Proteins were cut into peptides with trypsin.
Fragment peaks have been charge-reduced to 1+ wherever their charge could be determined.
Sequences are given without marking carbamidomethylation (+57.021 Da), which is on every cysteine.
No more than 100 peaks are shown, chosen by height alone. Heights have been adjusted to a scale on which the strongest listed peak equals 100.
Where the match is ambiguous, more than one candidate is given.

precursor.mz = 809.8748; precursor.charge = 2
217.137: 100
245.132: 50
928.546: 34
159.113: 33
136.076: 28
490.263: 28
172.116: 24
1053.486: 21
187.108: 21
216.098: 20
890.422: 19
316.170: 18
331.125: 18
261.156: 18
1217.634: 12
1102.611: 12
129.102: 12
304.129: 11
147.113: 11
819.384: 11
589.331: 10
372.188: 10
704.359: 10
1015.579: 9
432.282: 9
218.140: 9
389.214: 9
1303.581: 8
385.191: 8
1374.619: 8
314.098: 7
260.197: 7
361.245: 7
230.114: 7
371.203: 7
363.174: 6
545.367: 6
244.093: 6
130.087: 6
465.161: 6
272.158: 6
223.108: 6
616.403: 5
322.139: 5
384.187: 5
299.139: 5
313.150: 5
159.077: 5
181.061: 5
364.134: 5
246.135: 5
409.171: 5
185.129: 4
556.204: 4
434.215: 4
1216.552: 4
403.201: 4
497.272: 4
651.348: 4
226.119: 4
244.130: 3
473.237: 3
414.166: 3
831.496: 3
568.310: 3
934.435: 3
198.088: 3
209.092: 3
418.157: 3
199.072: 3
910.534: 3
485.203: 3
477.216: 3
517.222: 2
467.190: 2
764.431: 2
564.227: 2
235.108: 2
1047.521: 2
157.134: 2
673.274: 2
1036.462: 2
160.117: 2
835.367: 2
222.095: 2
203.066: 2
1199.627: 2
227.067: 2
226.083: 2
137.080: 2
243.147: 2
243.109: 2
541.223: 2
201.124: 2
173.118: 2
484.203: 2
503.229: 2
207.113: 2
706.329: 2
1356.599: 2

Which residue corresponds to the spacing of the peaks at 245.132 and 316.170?
Observed 71.038, residue mass 71.037, matched to alanine (A).

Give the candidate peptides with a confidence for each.
MLASYYADDVTQNK [99%]

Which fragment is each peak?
[(217.137, "a2"), (245.132, "b2"), (136.076, "Y immonium"), (490.263, "y4"), (1053.486, "y9"), (890.422, "y8"), (316.170, "b3"), (261.156, "y2"), (129.102, "y1-18"), (304.129, "internal ASY-18"), (147.113, "y1"), (819.384, "y7"), (589.331, "y5"), (372.188, "y3-17"), (704.359, "y6"), (218.140, "a2+i"), (389.214, "y3"), (1303.581, "y11"), (385.191, "b4-18"), (1374.619, "y12"), (230.114, "internal TQ"), (371.203, "y3-18"), (130.087, "y1-17"), (465.161, "internal YADD"), (322.139, "internal ASY"), (159.077, "internal AS"), (246.135, "b2+i"), (185.129, "internal LA"), (1216.552, "y10"), (403.201, "b4"), (244.130, "y2-17"), (473.237, "y4-17"), (414.166, "internal SYY"), (485.203, "internal ASYY"), (235.108, "internal YA"), (157.134, "internal LA-28"), (1036.462, "y9-17"), (137.080, "Y immonium+i"), (243.147, "y2-18"), (243.109, "internal QN"), (201.124, "internal VT"), (207.113, "internal YA-28"), (1356.599, "y12-18")]